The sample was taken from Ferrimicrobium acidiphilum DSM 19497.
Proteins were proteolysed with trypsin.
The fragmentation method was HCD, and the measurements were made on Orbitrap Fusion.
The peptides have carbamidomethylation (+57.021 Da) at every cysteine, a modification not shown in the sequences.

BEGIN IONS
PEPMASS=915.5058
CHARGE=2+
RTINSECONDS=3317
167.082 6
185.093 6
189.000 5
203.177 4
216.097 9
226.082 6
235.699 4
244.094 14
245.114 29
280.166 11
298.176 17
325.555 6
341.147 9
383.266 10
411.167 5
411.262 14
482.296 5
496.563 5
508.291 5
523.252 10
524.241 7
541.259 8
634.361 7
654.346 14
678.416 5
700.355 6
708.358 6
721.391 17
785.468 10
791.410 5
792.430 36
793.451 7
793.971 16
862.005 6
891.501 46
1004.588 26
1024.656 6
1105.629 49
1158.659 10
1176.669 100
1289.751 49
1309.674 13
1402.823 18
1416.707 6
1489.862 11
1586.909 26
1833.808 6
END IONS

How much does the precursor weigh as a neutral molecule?
Neutral mass: 1828.997 Da; formula: (m/z − 1.00728) × 2.

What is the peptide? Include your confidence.
NEPSLIATLVASMATALK - very strong

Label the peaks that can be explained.
1176.669 y12 | 1289.751 y13 | 1105.629 y11 | 891.501 y9 | 792.430 y8 | 1004.588 y10 | 1586.909 y16 | 1402.823 y14 | 298.176 int. PSL | 721.391 y7 | 793.971 y16^2 | 411.262 int. PSLI | 244.094 b2 | 654.346 b6 | 1309.674 b13-H2O | 280.166 int. PSL-H2O | 1489.862 y15 | 523.252 b5-H2O | 1158.659 y12-H2O | 216.097 a2 | 341.147 b3 | 541.259 b5 | 524.241 b5-NH3 | 634.361 y6 | 708.358 b7-NH3 | 185.093 int. PS | 226.082 b2-H2O | 167.082 int. PS-H2O | 482.296 int. PSLIA